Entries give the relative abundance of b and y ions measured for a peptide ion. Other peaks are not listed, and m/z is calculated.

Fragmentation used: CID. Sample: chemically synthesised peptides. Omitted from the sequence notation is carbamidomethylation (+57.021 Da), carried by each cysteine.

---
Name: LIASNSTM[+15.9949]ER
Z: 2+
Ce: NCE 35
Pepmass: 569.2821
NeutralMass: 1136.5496
mz: [175.119, 227.175, 298.213, 304.162, 377.163, 385.245, 451.197, 456.198, 499.287, 512.740, 552.245, 586.320, 639.277, 753.320, 834.403, 840.352, 911.389, 963.445]
I: [10, 230, 90, 50, 10, 40, 50, 220, 40, 60, 140, 10, 170, 160, 20, 320, 999, 20]
ion: ["y1", "b2", "b3", "y2", "y6^2+", "b4", "y3", "y8^2+", "b5", "y9^2+", "y4", "b6", "y5", "y6", "b8", "y7", "y8", "b9"]

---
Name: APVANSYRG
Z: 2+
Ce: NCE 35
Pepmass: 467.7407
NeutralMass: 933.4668
mz: [169.097, 232.140, 268.166, 339.203, 383.696, 395.204, 430.225, 432.222, 453.246, 482.236, 540.278, 596.279, 667.316, 766.384, 863.437]
I: [190, 20, 240, 190, 120, 100, 120, 999, 80, 200, 20, 509, 719, 380, 10]
ion: ["b2", "y2", "b3", "b4", "y7^2+", "y3", "b8^2+", "y8^2+", "b5", "y4", "b6", "y5", "y6", "y7", "y8"]

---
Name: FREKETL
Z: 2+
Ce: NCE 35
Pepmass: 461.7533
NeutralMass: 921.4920
mz: [233.150, 281.161, 304.177, 345.682, 362.192, 388.219, 396.206, 433.219, 490.287, 561.314, 619.330, 690.357, 775.431, 791.405]
I: [280, 30, 110, 170, 20, 70, 999, 100, 50, 430, 70, 460, 10, 60]
ion: ["y2", "b4^2+", "b2", "b5^2+", "y3", "y6^2+", "b6^2+", "b3", "y4", "b4", "y5", "b5", "y6", "b6"]

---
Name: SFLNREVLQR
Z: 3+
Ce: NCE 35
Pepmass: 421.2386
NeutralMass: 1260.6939
mz: [175.119, 235.108, 258.169, 303.178, 348.192, 374.193, 400.741, 416.262, 457.762, 480.269, 514.304, 515.330, 587.838, 618.336, 644.373]
I: [20, 220, 10, 40, 60, 30, 110, 130, 140, 20, 999, 569, 50, 10, 30]
ion: ["y1", "b2", "y4^2+", "y2", "b3", "b6^2+", "y6^2+", "y3", "y7^2+", "b8^2+", "y8^2+", "y4", "y9^2+", "b5", "y5"]

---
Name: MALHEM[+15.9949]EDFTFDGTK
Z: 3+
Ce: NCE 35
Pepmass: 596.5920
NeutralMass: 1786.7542
mz: [203.085, 227.118, 305.182, 334.666, 365.157, 408.200, 420.209, 429.678, 453.228, 465.714, 487.191, 530.235, 560.726, 567.277, 582.270, 611.249, 668.325, 684.784, 729.306, 736.804, 742.297, 770.808, 793.346, 815.393, 821.332, 828.864, 858.348, 930.420, 973.375, 1120.444]
I: [95, 48, 95, 143, 95, 95, 143, 333, 48, 95, 856, 95, 619, 666, 190, 238, 951, 143, 476, 95, 143, 48, 666, 523, 95, 999, 95, 143, 190, 95]
ion: ["b2", "b4^2+", "y3", "y6^2+", "b6^2+", "y7^2+", "y4", "b7^2+", "b4", "y8^2+", "b8^2+", "y9^2+", "b9^2+", "y5", "b5", "b10^2+", "y6", "b11^2+", "b6", "y12^2+", "b12^2+", "b13^2+", "y13^2+", "y7", "b14^2+", "y14^2+", "b7", "y8", "b8", "b9"]